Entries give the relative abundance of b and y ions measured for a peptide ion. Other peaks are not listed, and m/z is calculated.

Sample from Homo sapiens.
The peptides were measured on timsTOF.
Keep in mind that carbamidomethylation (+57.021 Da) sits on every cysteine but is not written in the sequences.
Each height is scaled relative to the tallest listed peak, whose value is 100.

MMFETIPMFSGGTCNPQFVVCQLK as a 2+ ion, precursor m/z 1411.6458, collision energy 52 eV
388.255(100) <y3>
548.286(54) <y4>
647.354(56) <y5>
753.331(38) <b6>
1118.603(41) <y9>

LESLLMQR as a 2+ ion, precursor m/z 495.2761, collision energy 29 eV
243.134(24) <b2>
303.178(14) <y2>
330.166(34) <b3>
434.218(17) <y3>
547.302(42) <y4>
660.386(10) <y5>
747.418(100) <y6>
876.461(31) <y7>

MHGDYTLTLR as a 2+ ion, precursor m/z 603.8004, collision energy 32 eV
269.107(79) <b2>
326.128(100) <b3>
441.155(37) <b4>
502.335(35) <y4>
603.382(71) <y5>
766.446(22) <y6>
818.350(45) <b7>
881.473(34) <y7>
938.494(20) <y8>
1075.553(21) <y9>

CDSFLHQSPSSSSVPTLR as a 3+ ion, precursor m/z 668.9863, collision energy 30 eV
276.065(27) <b2>
363.097(55) <b3>
486.303(100) <y4>
488.203(59) <b8++>
515.780(46) <y10++>
536.729(35) <b9++>
559.296(82) <y11++>
580.245(68) <b10++>
585.372(38) <y5>
623.249(41) <b5>
623.761(45) <b11++>
672.404(43) <y6>
691.855(41) <y13++>
759.436(36) <y7>
760.308(53) <b6>
846.468(35) <y8>
888.367(49) <b7>
933.500(52) <y9>
975.399(60) <b8>
1030.553(26) <y10>
1117.585(43) <y11>
1159.484(46) <b10>
1246.516(22) <b11>

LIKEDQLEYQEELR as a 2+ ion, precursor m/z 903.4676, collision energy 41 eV
227.175(55) <b2>
288.203(100) <y2>
355.270(21) <b3>
417.246(54) <y3>
546.288(83) <y4>
674.347(94) <y5>
727.398(56) <b6>
837.410(40) <y6>
840.483(65) <b7>
966.453(34) <y7>
1079.537(39) <y8>
1132.589(38) <b9>
1207.595(46) <y9>
1260.647(26) <b10>
1322.622(51) <y10>
1518.732(23) <b12>
1631.816(23) <b13>

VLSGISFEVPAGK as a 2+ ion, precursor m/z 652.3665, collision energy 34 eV
213.160(53) <b2>
357.213(50) <b4>
372.224(80) <y4>
470.297(51) <b5>
471.293(36) <y5>
600.335(49) <y6>
747.404(21) <y7>
833.440(25) <b8>
834.436(100) <y8>
947.520(14) <y9>
1004.541(53) <y10>
1029.562(21) <b10>
1091.573(44) <y11>
1100.599(35) <b11>

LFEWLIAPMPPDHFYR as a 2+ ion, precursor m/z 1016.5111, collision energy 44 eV
576.282(50) <b4>
622.310(86) <y4>
689.366(51) <b5>
802.450(100) <b6>
873.487(75) <b7>
931.442(52) <y7>
970.540(38) <b8>
1159.535(39) <y9>
1230.572(74) <y10>

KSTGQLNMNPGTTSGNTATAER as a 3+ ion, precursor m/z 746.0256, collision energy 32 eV
476.246(48) <y4>
547.283(52) <y5>
554.765(71) <y11++>
615.301(100) <b12++>
615.346(41) <b6>
631.802(82) <y13++>
648.331(54) <y6>
665.825(98) <b13++>
729.389(17) <b7>
754.344(55) <y15++>
762.374(49) <y7>
811.365(60) <y16++>
819.396(29) <y8>
845.397(26) <b17++>
860.429(45) <b8>
867.907(57) <y17++>
906.428(33) <y9>
974.472(32) <b9>
1007.475(42) <y10>
1108.523(35) <y11>
1165.544(38) <y12>
1229.594(38) <b12>

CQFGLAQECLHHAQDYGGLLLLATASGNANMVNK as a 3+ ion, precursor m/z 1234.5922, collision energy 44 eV
790.388(71) <y7>
934.409(34) <b8>
1150.023(70) <b20++>
1177.563(60) <y12>
1263.107(100) <b22++>
1403.731(65) <y14>